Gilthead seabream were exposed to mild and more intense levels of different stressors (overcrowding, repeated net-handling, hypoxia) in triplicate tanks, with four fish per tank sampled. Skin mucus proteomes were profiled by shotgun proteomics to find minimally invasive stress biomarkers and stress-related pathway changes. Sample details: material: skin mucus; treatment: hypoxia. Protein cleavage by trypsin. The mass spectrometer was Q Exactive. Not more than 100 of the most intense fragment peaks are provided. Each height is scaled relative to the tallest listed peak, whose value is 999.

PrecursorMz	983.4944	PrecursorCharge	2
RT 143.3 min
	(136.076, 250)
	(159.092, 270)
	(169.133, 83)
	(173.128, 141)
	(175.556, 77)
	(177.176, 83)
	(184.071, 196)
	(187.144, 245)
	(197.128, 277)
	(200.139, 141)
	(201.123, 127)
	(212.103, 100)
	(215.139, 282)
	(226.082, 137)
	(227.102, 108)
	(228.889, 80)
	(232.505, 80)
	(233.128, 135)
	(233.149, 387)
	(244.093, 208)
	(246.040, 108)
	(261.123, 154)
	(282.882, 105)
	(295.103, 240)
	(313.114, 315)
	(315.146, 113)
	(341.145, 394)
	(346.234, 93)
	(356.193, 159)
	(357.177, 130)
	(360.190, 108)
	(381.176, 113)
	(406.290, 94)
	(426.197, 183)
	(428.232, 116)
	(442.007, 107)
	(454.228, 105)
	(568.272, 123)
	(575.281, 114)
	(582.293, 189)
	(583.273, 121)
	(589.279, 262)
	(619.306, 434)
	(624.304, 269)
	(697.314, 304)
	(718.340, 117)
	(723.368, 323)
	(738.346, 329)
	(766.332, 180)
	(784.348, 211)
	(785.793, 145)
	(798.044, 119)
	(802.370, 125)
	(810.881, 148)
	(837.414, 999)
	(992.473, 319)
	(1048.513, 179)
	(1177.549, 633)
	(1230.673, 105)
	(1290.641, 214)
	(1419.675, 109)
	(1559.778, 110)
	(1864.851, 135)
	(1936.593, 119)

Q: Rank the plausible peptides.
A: {"VPYSYLNPNEIENSITI": 0.99}

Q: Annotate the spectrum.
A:
  136.076 Imm-Y
  169.133 a2
  197.128 b2
  215.139 y2-H2O
  233.149 y2
  341.145 internal-PNE
  346.234 y3
  357.177 internal-NEI
  360.190 b3
  454.228 internal-PNEI
  583.273 internal-PNEIE
  624.304 internal-PYSYL
  697.314 internal-PNEIEN
  723.368 b6
  738.346 internal-PYSYLN
  837.414 b7
  1048.513 b9
  1177.549 b10
  1290.641 b11
  1419.675 b12